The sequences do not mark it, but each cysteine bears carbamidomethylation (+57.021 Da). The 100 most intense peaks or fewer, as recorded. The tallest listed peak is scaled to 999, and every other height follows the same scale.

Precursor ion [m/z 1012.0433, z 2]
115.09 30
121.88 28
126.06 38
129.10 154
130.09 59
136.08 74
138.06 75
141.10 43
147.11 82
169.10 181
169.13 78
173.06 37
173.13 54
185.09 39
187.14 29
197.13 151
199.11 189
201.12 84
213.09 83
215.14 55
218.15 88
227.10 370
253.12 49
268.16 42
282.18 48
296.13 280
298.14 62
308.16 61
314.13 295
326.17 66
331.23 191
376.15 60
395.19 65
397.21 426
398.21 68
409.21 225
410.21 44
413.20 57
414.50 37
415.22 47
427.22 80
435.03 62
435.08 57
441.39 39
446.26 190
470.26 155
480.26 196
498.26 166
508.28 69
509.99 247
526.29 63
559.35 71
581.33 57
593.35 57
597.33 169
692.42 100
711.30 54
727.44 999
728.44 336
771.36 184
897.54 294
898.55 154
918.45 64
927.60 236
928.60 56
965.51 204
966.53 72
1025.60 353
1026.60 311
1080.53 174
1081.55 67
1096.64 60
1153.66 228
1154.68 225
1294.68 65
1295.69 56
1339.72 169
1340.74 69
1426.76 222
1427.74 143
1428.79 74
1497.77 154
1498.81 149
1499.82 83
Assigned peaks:
- y1 +K, 147.11
- y2 +A, 218.15
- y3 +L, 331.23
- y4 +D, 446.26
- y5 +L, 559.35
- y7 +PA, 727.44
- y9 +GL, 897.54
- y11 +GA, 1025.60
- y12 +A, 1096.64
- y13 +G, 1153.66
- y15 +GE, 1339.72
- y16 +S, 1426.76
- b2 +VP, 197.13
- b3 +E, 326.17
- b4 +S, 413.20
- b5 +L, 526.29
- b6 +A, 597.33
- y1-H2O, 129.10
- y1-NH3, 130.09
- y2-NH3, 201.12
- b3-H2O, 308.16
- b4-H2O, 395.19
- b5-H2O, 508.28
- a2, 169.13
- internal PA-CO, 141.10
- internal PA, 169.10
- internal PE-CO, 199.11
- internal PE, 227.10
- internal LPA, 282.18
- internal PES-H2O, 296.13
- internal PES, 314.13
- internal PALD, 397.21
- internal PESL, 427.22
- internal PESLA, 498.26
- internal PALDLA, 581.33
- internal PALD 13C, 398.21
- y7 13C, 728.44
- y9 13C, 898.55
- y11 13C, 1026.60
Peptide: VPESLASGEGAGAGLPALDLAK, high
Modified residues: none; Monoisotopic mass: 2022.0633 Da; Precursor mass error: +4.3 ppm; Bonds covered: 16 of 21; Organism: Homo sapiens; Measured neutral mass: 2022.072 Da; Residues whose order the peaks leave open: V1-P2, G8-E9, G12-A13, G14-L15, P16-A17

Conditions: The origin of the sample is Homo sapiens. Fragmentation used: HCD.